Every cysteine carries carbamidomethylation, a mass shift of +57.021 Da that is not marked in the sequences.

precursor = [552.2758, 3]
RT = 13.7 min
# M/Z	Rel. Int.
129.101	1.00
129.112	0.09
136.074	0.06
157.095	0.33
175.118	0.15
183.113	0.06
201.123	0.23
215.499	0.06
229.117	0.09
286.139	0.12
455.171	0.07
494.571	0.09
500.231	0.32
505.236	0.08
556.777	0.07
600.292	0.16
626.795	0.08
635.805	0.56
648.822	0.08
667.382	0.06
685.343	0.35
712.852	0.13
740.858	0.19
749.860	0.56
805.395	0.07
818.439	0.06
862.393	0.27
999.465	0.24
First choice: GVEVASIHGGKDQSDR 0.99
Monoisotopic mass: 1653.8071 Da | Share of listed intensity explained: 89% | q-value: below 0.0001 | Protein: RNA helicase (sacy-1, Q9N5K1) | Organism: Caenorhabditis elegans | Neutral mass: 1653.806 Da
Fragment assignments: 129.101 [a2+] | 129.112 [immonium R] | 157.095 [b2+] | 175.118 [y1+] | 183.113 [internal SI-H2O] | 201.123 [internal SI] | 229.117 [internal VE] | 286.139 [b3+] | 500.231 [y9++] | 505.236 [y4+] | 556.777 [y10++] | 600.292 [y11++] | 626.795 [y12-H2O++] | 635.805 [y12++] | 685.343 [y13++] | 740.858 [b15++] | 749.860 [y14++] | 805.395 [y7+] | 862.393 [y8+] | 999.465 [y9+]

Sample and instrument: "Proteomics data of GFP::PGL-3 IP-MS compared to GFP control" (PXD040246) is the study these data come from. The sample material stems from Caenorhabditis elegans. Experimental condition: material: embryos; treatment: heat stress (26 °C); extract: GFP-Trap immunoprecipitation. Digestion was done with trypsin. For these measurements the instrument was Orbitrap Exploris 480 and fragmentation was done by HCD.